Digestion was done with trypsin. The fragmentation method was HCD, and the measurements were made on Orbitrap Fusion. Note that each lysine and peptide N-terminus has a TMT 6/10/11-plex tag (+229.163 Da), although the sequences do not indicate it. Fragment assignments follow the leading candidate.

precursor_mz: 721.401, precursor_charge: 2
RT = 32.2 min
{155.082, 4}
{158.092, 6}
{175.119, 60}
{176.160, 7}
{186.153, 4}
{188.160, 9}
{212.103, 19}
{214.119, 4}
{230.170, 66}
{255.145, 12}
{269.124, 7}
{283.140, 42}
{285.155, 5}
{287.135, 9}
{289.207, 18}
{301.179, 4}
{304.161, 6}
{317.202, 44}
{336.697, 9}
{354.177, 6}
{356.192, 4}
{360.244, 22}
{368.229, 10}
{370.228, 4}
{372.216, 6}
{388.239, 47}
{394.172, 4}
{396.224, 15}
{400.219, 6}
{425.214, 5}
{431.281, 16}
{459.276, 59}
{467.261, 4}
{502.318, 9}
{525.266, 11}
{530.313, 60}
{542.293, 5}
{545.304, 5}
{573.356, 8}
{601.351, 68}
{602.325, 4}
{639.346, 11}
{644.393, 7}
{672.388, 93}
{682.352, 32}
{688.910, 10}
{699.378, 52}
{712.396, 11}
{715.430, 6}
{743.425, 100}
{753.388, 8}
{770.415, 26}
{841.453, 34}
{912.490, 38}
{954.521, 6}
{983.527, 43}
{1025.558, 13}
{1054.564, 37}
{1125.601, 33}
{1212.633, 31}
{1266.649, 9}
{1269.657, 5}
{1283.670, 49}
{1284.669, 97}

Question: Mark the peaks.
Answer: internal PG at 155.08, y1-NH3 at 158.09, y1 at 175.12, internal PGG at 212.10, internal AAA at 214.12, tag ion at 230.17, internal APGG at 283.14, internal AAAA at 285.16, y2-NH3 at 287.14, a1 at 289.21, y2 at 304.16, b1 at 317.20, a2 at 360.24, b2-H2O at 370.23, b2 at 388.24, internal PGGAI at 396.22, y3-NH3 at 400.22, a3 at 431.28, b3 at 459.28, a4 at 502.32, internal PGGAIE at 525.27, b4 at 530.31, y5 at 545.30, a5 at 573.36, b5 at 601.35, y6 at 602.33, a6 at 644.39, b6 at 672.39, y7-NH3 at 682.35, y7 at 699.38, precursor-H2O²⁺ at 712.40, a7 at 715.43, b7 at 743.43, y8-NH3 at 753.39, y8 at 770.42, y9 at 841.45, y10 at 912.49, b10 at 954.52, y11 at 983.53, b11 at 1025.56, y12 at 1054.56, y13 at 1125.60

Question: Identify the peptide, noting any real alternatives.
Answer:
#1 SAAAAAAPGGAIER, probability 0.99

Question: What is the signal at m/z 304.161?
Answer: The peak at m/z 304.161 is assigned to y2, which represents the last 2 residues (ER), charge 1+.

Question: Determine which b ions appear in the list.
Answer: b1, b2, b3, b4, b5, b6, b7, b10 and b11.

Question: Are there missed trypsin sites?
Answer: No.